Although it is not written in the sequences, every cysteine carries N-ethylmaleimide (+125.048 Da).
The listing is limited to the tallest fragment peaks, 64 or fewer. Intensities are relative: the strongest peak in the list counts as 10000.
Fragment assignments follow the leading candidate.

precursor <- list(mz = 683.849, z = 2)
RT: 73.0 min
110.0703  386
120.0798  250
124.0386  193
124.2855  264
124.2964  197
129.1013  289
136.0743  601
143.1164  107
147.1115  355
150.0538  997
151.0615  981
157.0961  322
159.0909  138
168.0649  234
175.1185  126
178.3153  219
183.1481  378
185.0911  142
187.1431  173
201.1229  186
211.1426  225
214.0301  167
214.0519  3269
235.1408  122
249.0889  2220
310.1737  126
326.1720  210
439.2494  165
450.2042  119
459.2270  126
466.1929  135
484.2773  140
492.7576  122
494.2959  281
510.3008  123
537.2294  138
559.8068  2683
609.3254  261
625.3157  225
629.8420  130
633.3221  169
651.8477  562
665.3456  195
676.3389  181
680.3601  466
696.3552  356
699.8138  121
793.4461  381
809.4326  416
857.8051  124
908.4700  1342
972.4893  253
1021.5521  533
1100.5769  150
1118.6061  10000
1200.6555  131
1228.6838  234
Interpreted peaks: 147.1115 = y1; 310.1737 = y2; 494.2959 = y4; 609.3254 = y5; 680.3601 = y6; 793.4461 = y7; 908.4700 = y8; 1021.5521 = y9; 1118.6061 = y10; 559.8068 = y10(2+); 633.3221 = y11(2+); 249.0889 = b2; 459.2270 = b4; 129.1013 = y1-H2O; 185.0911 = b2-CH4SO; 651.8477 = p-CH4SO(2+); 183.1481 = int PL-CO; 211.1426 = int PL; 326.1720 = int PLD; 625.3157 = int PLDLAD; 136.0743 = immonium Y
Sequence: TM[Oxidation]PLDLADALYK (prob. 99%)
Modifications: oxidation on M2
Monoisotopic mass: 1365.6850 Da
Backbone bonds with an ion: 10 of 11
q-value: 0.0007
Precursor neutral mass: 1365.683 Da
Order not fixed by the main ion series: A9-L10

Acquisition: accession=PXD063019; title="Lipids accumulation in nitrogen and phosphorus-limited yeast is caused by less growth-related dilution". Species listed for the study: Yarrowia lipolytica and Rhodotorula toruloides. Conditions of this sample: strain: IFO0880; material: cells; method: label-free data-dependent acquisition, Orbitrap Fusion Lumos. Digest: trypsin. The experiment used HCD for fragmentation.